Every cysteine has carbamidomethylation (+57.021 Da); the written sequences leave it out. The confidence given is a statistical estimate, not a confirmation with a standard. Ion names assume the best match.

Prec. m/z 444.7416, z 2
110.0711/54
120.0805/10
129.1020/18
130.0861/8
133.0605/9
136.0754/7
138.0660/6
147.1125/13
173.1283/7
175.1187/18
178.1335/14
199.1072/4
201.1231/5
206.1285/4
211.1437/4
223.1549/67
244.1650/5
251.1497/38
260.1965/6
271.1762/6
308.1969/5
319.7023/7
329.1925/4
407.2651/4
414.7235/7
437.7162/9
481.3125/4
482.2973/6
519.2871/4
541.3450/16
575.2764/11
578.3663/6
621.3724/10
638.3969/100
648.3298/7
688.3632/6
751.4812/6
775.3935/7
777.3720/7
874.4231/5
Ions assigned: 175.1187 (y1), 575.2764 (y5), 688.3632 (y6), 775.3935 (y7), 201.1231 (b2), 173.1283 (a2)
Likeliest peptide: LSISTPDR, probability 90%
PTMs: none
Bond coverage: 4 of 7
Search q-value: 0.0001
From protein: DIS3-like exonuclease 2 (Dis3l2, Q8CI75)
Order not shown by the fragments: S4-D7

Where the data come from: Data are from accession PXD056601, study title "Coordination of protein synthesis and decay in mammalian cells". Sample organism: Mus musculus. The enzyme used for digestion was trypsin. Fragmentation: HCD; instrument: Orbitrap Exploris 480.